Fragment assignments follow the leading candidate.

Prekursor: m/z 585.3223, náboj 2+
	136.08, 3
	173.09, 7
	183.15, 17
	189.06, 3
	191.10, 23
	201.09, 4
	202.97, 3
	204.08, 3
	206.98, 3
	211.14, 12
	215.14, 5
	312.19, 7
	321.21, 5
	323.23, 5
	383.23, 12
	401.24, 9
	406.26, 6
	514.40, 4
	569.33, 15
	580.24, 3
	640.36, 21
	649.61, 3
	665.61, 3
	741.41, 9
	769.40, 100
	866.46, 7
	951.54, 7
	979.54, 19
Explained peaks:
y2 +TA 191.10
y4 +PL 401.24
b1 +[TMTpro]-T 406.26
b2 +Y 569.33
b3 +A 640.36
b4 +E 769.40
b5 +P 866.46
b6 +L 979.54
y2-H2O 173.09
y4-H2O 383.23
a4 741.41
a6 951.54
int PL-CO 183.15
int AE 201.09
int PL 211.14
int LT 215.14
int PLT 312.19
immonium Y 136.08
First choice: [TMTpro]-TYAEPLTA
Est. probability: 0.99
Monoisotopic mass: 1168.6300 Da; Precursor error: +0.0 ppm; Bonds covered: 6 of 7; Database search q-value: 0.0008; Neutral mass: 1168.630 Da; Specificity: one end was not made by the enzyme

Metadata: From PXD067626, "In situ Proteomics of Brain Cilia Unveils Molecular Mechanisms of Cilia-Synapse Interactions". Biological source: Mus musculus. Recorded for this sample: extract: streptavidin-enriched biotinylated proteins; fraction: fraction 12. Enzymatic digestion was performed using trypsin. Peptides were fragmented with HCD.